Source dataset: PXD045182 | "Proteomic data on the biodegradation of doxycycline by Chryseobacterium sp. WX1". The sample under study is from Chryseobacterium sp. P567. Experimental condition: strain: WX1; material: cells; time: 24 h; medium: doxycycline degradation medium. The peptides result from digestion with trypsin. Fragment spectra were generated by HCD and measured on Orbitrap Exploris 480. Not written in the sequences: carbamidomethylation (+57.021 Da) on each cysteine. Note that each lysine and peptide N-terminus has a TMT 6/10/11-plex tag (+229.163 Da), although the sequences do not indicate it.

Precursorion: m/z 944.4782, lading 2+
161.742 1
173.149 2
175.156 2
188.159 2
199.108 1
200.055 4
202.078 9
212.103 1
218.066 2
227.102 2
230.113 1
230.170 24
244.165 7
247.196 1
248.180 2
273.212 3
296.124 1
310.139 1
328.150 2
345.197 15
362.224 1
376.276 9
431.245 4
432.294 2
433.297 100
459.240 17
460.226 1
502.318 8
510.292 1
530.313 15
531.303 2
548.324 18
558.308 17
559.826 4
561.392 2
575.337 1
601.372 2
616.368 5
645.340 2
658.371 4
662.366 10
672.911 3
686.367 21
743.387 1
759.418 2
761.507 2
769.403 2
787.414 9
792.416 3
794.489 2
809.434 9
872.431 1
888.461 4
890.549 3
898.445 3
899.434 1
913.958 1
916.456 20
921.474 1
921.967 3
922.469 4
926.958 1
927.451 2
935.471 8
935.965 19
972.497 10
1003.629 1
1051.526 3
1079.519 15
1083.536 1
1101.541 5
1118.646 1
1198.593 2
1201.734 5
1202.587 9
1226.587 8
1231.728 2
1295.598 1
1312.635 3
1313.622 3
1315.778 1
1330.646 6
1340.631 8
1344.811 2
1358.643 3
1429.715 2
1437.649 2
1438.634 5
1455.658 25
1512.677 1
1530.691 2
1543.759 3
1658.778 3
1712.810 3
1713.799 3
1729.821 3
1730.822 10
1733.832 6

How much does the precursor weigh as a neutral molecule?
The m/z less the proton mass (1.00728), all multiplied by 2, is 1886.942 Da.

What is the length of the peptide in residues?
The peptide is 12 residues long.

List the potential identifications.
1) DNVQTEYFNN[Deamidated]GK (secure)

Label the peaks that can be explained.
212.103 int. QT-18; 230.113 int. QT; 230.170 tag ion; 345.197 b(1); 376.276 y(1); 431.245 a(2); 433.297 y(2); 459.240 b(2); 530.313 a(3); 548.324 y(3); 558.308 b(3); 645.340 y(4)-17; 658.371 a(4); 662.366 y(4); 686.367 b(4); 759.418 a(5); 769.403 b(5)-18; 787.414 b(5); 792.416 y(5)-17; 809.434 y(5); 888.461 a(6); 898.445 b(6)-18; 899.434 b(6)-17; 916.456 b(6); 935.471 p-18^2; 935.965 p-17^2; 972.497 y(6); 1051.526 a(7); 1079.519 b(7); 1083.536 y(7)-18; 1101.541 y(7); 1198.593 a(8); 1202.587 y(8); 1226.587 b(8); 1312.635 y(9)-18; 1313.622 y(9)-17; 1330.646 y(9); 1340.631 b(9); 1429.715 y(10); 1437.649 b(10)-18; 1438.634 b(10)-17; 1455.658 b(10); 1512.677 b(11); 1543.759 y(11)

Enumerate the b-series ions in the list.
b1, b2, b3, b4, b5, b6, b7, b8, b9, b10 and b11.

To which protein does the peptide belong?
Lipocalin-like domain-containing protein (EU348_02635, A0A411DIG0, Chryseobacterium indologenes), residues 59 to 70; the same sequence is also encoded elsewhere (other genes: 2).